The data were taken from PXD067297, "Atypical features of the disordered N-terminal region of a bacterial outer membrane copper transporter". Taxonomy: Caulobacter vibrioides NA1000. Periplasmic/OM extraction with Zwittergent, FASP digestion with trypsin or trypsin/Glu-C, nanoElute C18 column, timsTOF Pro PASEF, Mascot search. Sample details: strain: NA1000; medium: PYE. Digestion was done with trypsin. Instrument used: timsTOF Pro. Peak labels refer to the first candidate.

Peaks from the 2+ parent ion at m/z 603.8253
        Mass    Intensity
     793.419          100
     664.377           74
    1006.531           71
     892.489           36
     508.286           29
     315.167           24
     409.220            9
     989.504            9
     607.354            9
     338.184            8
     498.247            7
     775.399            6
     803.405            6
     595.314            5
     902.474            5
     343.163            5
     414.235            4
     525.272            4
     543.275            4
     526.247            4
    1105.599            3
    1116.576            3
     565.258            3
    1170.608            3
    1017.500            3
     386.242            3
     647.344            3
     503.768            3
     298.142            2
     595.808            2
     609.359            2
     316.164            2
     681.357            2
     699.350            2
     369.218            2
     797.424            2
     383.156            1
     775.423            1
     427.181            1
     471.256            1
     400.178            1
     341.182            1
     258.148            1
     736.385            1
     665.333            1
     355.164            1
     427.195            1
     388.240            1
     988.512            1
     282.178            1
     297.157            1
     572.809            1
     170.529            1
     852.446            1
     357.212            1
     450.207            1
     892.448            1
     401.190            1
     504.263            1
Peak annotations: 297.16 is b3-H2O | 298.14 is b3-NH3 | 315.17 is b3 | 338.18 is y2 | 343.16 is internal NVE | 386.24 is a4 | 409.22 is y3 | 414.24 is b4 | 503.77 is y9++ | 508.29 is y4 | 525.27 is b5-H2O | 526.25 is b5-NH3 | 543.28 is b5 | 595.31 is parent-NH3++ | 607.35 is y5 | 647.34 is y6-NH3 | 664.38 is y6 | 681.36 is b7-H2O | 775.40 is y7-H2O | 793.42 is y7 | 852.45 is b9-NH3 | 892.49 is y8 | 988.51 is y9-H2O | 989.50 is y9-NH3 | 1006.53 is y9 | 1105.60 is y10
Top candidate: TVNVEGVVAYR
Confidence: high, 99%
Mods: none | Molecular formula: C53H87N15O17 | Error: -3.6 ppm | Explained intensity: 87% | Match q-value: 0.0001 | Neutral mass: 1205.636 Da